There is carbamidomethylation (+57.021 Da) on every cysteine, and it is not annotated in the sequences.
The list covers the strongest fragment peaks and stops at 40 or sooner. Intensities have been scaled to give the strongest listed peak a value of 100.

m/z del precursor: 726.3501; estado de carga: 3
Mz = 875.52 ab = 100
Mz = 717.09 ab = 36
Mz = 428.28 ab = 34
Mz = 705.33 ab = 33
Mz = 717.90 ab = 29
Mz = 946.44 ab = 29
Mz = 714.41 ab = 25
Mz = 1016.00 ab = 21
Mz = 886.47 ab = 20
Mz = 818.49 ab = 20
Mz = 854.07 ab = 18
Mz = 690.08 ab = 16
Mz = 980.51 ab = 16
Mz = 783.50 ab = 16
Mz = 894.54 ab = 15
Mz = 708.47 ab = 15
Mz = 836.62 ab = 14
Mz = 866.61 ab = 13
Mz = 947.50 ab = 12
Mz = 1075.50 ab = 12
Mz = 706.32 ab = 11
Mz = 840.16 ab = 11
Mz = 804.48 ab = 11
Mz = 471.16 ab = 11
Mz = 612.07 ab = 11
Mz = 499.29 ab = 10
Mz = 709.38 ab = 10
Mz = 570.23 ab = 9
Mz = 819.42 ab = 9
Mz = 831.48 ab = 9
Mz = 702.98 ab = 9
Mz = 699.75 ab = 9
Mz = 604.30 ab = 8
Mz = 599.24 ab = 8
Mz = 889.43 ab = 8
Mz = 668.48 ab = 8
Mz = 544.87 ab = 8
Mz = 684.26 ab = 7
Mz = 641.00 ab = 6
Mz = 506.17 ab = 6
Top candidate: DQNIVSNASCTTNCLAPLAK (90%)
PTMs: only the fixed ones
Precursor error: +1.5 ppm
Intensity explained: 43%
Bonds covered: 10 of 19
Observed mass: 2176.028 Da
Order not fixed by the main ion series: D1-I4, S6-A8, S9-C10, N13-C14, P17-L18
What each peak is: [(428.28, "y4"), (499.29, "y5"), (886.47, "y8"), (544.87, "y10(2+)"), (668.48, "y12(2+)"), (804.48, "y15(2+)"), (854.07, "y16(2+)"), (471.16, "b4"), (570.23, "b5"), (783.50, "b14(2+)"), (840.16, "b15(2+)"), (875.52, "b16(2+)"), (980.51, "b18(2+)"), (1016.00, "b19(2+)")]

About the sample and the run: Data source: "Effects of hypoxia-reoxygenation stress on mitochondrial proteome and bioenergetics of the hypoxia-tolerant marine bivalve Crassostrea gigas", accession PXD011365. Sample species: Magallana gigas. The sample: material: gill mitochondria; extract: phosphoprotein-enriched mitochondrial proteins. The digest was prepared with trypsin. Peptides were fragmented with CID. Fragments were measured at unit resolution, so match them within 0.5 m/z.